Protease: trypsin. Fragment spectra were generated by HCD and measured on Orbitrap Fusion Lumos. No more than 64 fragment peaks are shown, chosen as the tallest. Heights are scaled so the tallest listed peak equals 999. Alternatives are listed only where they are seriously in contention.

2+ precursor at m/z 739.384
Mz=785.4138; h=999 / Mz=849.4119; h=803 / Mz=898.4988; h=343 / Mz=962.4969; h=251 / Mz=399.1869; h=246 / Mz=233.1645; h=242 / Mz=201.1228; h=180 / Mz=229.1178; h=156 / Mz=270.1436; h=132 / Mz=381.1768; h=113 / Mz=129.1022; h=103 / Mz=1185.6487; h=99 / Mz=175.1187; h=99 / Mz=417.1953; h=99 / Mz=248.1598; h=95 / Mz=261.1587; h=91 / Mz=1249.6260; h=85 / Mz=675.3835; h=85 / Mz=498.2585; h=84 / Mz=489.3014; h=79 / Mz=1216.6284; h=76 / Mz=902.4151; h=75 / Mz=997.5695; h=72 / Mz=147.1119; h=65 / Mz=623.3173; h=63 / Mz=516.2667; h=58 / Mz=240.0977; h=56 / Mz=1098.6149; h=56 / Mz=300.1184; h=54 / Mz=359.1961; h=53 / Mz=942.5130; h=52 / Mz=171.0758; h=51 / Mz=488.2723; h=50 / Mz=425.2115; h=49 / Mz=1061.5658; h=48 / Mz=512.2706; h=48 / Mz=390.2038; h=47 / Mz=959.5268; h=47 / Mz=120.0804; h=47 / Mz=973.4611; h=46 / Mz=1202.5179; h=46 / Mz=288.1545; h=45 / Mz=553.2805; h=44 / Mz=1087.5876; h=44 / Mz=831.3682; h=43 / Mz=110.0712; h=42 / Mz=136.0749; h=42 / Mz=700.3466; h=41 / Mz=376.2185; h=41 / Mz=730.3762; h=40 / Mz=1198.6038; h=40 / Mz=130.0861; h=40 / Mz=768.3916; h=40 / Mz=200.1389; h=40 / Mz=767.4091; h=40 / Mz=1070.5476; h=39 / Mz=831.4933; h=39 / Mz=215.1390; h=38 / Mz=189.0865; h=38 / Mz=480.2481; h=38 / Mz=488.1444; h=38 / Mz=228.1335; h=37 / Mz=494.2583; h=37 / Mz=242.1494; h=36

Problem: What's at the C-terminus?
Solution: R, that is, arginine.

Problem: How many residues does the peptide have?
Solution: Residues: 13.

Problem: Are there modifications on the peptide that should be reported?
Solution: Yes. What should be reported: oxidation on M12.

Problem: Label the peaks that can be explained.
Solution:
y1: 175.1187
a2: 201.1228
b2: 229.1178
a3: 288.1545
b4-H2O: 399.1869
b4: 417.1953
y7²⁺: 425.2115
a5: 488.2723
b5-H2O: 498.2585
b5: 516.2667
y5: 623.3173
prec-H2O²⁺: 730.3762
y7-CH4SO: 785.4138
y7: 849.4119
y8-CH4SO: 898.4988
y8: 962.4969
y9-CH4SO: 997.5695
y9: 1061.5658
y10-CH4SO: 1098.6149
y11-CH4SO: 1185.6487

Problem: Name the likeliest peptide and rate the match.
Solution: VESTVIPESTIM[Oxidation]R 0.99

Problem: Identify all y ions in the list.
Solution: y1, y5, y7, y8 and y9.

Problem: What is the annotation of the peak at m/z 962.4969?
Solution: The m/z 962.4969 peak is y8, meaning the last 8 residues (IPESTIMR), charge 1+.

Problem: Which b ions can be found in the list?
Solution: b2, b4 and b5.